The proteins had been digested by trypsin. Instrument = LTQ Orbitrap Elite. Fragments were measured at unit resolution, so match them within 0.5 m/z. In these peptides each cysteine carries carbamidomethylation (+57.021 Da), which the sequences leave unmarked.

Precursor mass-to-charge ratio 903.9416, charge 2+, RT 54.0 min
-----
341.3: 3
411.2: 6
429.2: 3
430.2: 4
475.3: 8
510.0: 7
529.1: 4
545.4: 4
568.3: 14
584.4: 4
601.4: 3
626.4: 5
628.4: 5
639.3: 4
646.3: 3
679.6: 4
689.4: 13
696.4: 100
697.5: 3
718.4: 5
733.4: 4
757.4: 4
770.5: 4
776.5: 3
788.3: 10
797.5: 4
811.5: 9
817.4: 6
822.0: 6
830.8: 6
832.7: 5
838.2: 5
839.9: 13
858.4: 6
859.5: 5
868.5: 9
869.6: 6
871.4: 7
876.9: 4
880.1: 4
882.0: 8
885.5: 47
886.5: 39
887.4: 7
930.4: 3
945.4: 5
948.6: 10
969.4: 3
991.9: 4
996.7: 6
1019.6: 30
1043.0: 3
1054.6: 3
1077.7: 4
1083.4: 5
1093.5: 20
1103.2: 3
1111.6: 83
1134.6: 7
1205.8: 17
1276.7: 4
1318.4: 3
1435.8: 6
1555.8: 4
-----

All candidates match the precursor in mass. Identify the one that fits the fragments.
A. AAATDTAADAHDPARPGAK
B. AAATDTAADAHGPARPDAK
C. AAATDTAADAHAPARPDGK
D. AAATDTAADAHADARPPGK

A = AAATDTAADAHDPARPGAK. For the b and y ions, the match counts are 20 for A, 16 for B, 17 for C and 16 for D.

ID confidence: confident
Matched peaks: {"696.4": "y7", "811.5": "y8", "948.6": "y9", "1019.6": "y10", "1134.6": "y11", "1205.8": "y12", "1276.7": "y13", "689.4": "y14^2", "797.5": "y16^2", "868.5": "y18^2", "430.2": "b5", "788.3": "b9", "1111.6": "b12", "1435.8": "b15", "584.4": "b7-H2O", "770.5": "b9-H2O", "1093.5": "b12-H2O", "697.5": "y7+i"}